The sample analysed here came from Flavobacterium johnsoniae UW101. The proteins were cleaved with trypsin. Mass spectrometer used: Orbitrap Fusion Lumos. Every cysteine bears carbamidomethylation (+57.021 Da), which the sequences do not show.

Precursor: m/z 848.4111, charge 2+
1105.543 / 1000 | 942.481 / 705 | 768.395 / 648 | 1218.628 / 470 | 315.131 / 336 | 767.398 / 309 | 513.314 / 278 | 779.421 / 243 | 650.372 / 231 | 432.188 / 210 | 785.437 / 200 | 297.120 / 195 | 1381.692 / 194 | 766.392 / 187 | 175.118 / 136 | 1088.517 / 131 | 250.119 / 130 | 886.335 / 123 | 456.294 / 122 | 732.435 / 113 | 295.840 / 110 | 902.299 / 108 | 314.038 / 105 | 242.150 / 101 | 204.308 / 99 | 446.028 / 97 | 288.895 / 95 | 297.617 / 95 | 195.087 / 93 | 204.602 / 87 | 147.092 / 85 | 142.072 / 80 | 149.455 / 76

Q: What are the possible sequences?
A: EANYLYYEHGPLAR (prob. 0.99)

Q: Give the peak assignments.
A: 175.118 y1, 456.294 y4, 513.314 y5, 650.372 y6, 779.421 y7, 942.481 y8, 1105.543 y9, 1218.628 y10, 1381.692 y11, 315.131 b3, 1088.517 y9-NH3, 297.120 b3-H2O, 195.087 internal-HG

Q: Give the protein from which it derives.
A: YD repeat protein (Fjoh_0606, A5FMC0), residues 2466 to 2479.